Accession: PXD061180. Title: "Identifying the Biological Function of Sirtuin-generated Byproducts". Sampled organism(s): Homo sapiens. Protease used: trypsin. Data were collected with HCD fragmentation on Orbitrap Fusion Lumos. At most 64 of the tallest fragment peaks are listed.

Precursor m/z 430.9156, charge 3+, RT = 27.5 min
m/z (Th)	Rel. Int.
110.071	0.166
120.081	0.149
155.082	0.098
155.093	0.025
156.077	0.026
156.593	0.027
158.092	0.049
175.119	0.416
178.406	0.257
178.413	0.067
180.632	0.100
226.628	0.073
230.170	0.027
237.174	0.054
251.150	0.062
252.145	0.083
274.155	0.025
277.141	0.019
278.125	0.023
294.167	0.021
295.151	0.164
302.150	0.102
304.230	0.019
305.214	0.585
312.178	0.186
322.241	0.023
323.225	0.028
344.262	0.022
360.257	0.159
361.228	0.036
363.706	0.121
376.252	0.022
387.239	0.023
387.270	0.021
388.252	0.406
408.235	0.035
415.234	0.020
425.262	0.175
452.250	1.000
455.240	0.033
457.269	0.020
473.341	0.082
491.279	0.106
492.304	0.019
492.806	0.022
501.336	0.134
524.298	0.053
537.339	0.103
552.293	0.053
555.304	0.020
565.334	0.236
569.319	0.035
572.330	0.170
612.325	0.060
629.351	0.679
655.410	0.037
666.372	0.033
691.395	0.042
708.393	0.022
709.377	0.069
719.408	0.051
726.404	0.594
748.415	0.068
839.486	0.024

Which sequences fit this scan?
[TMTpro]-M[Oxidation]LPGFLHR
Confidence in the match: almost certain

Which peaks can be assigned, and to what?
110.071 (imm(H)); 120.081 (imm(F)); 155.082 (internal PG); 156.593 (y2 2+); 158.092 (y1-NH3); 175.119 (y1); 251.150 (internal LH); 294.167 (y2-H2O); 295.151 (y2-NH3); 302.150 (internal PGF); 305.214 (tag ion); 312.178 (y2); 363.706 (y6 2+); 408.235 (y3-NH3); 415.234 (internal LPGF); 425.262 (y3); 452.250 (b1); 455.240 (internal GFLH); 501.336 (b2-CH4SO); 537.339 (a2); 552.293 (internal PGFLH); 555.304 (y4-NH3); 565.334 (b2); 572.330 (y4); 612.325 (y5-NH3); 629.351 (y5); 655.410 (b4-CH4SO); 709.377 (y6-NH3); 719.408 (b4); 726.404 (y6); 839.486 (y7)

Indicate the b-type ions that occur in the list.
b1, b2 and b4.

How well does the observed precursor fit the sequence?
From the calculated m/z, 430.9152, an error of +0.8 ppm follows.

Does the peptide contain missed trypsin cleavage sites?
No missed sites.

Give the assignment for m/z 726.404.
It is y6 at m/z 726.404: the last 6 residues (PGFLHR), charge 1+.